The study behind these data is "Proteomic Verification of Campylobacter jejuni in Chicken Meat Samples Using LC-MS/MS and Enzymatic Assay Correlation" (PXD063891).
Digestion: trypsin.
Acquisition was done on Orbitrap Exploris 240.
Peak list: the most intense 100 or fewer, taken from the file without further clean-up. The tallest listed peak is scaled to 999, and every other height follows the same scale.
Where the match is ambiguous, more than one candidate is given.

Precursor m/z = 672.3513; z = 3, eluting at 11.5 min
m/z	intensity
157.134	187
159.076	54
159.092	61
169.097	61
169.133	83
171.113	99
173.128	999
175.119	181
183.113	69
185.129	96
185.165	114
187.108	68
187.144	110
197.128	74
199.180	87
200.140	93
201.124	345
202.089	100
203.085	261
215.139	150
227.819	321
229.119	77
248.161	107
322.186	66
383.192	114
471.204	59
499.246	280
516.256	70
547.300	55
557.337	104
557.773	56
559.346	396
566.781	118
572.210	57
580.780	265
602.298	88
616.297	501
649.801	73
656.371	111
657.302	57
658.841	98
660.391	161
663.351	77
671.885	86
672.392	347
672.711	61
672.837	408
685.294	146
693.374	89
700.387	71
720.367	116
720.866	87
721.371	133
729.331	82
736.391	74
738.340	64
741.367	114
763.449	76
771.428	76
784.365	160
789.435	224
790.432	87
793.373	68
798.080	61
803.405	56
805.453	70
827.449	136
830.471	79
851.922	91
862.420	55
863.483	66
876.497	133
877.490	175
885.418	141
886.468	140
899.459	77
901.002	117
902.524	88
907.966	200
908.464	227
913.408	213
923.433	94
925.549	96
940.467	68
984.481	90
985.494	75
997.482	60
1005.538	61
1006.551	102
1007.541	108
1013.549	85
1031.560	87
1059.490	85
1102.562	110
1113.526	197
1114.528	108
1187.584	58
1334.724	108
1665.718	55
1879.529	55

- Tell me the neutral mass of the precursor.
  2014.032 Da, from (m/z − 1.00728) × 3.

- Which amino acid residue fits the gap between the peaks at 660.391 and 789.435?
  Difference 129.044, in line with glutamate (E) (residue mass 129.043).

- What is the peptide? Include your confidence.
  TVLDDHGFVEIETPTLTK (prob. 99%)

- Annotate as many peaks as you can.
  a(2) (173.128), b(2)-H2O (183.113), b(2) (201.124), y(2) (248.161), y(6)-NH3++ (322.186), y(5) (559.346), y(6) (660.391), y(13)++ (736.391), b(7) (738.340), y(7)-H2O (771.428), y(7) (789.435), y(7) 13C (790.432), b(8) (885.418), y(16)-NH3++ (899.459), y(8) (902.524), y(16)++ (907.966), y(16)++ 13C (908.464), b(9) (984.481), y(9)-H2O (1013.549), y(9) (1031.560), b(10) (1113.526), b(10) 13C (1114.528), y(12) (1334.724)

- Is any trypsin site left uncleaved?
  Zero.

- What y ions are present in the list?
  y2, y5, y6, y7, y8, y9, y12, y13 and y16.

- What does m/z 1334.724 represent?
  m/z 1334.724 is y(12): the last 12 residues (GFVEIETPTLTK), charge 1+.